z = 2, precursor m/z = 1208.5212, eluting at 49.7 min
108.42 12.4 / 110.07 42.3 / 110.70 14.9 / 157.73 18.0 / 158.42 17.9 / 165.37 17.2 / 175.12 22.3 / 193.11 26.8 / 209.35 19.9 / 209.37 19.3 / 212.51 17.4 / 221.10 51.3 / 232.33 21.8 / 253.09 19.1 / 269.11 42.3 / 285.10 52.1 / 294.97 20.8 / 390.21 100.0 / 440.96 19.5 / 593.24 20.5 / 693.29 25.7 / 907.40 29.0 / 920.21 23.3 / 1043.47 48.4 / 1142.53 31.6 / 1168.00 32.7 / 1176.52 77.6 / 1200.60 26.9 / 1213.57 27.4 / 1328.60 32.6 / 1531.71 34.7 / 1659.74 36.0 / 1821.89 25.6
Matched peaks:
175.12	y1
390.21	y4
1043.47	y9
1142.53	y10
1213.57	y11
1531.71	y14
1659.74	y15
285.10	b2
221.10	b2-CH4SO
693.29	b6-CH4SO
593.24	b10-H2O++
1176.52	precursor-CH4SO++
110.07	imm(H)
Assignment: HM(+15.99)IEDDQGFNAVYMMLDSGAR
Confidence in the match: strong, 90%
Molecular formula: C101H154N28O35S3; Calculated mass: 2415.0294 Da; Error: -0.6 ppm; Share of listed intensity explained: 55%; Source protein: DNA-directed RNA polymerase subunit beta' (rpoC, A0A2G9IHY2); Species: Prevotella intermedia; Precursor neutral mass: 2415.028 Da

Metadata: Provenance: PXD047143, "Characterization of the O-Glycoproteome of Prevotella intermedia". The sample is from Prevotella intermedia ATCC 25611 = DSM 20706. Recorded for this sample: strain: ATCC 25611. Proteins were proteolysed with trypsin. Note that the instrument was Orbitrap Fusion Lumos.